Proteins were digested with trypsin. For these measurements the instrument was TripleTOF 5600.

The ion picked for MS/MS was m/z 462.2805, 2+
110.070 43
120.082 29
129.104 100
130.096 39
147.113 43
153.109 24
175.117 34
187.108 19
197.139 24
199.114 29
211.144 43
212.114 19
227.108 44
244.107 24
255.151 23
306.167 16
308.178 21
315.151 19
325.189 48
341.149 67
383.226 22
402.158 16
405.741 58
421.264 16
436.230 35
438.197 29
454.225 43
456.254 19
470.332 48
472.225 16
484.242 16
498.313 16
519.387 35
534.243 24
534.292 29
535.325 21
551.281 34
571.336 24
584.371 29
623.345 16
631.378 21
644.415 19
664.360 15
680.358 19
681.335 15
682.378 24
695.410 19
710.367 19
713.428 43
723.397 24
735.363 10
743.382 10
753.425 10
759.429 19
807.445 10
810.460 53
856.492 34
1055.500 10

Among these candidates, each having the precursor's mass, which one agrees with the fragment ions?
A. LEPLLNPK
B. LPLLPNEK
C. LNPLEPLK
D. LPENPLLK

Pick D, LPENPLLK. Ion matches (b and y): 4 for A, 5 for B, 5 for C and 10 for D.

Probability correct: 99%
Peak identities: y1+ (147.113) | b2+ (211.144) | y7++ (405.741) | int(PENP) (438.197) | b4+ (454.225) | y4+ (470.332) | b5+ (551.281) | y5+ (584.371) | b6+ (664.360) | y6-H2O+ (695.410) | y6+ (713.428) | b7-H2O+ (759.429) | y7+ (810.460)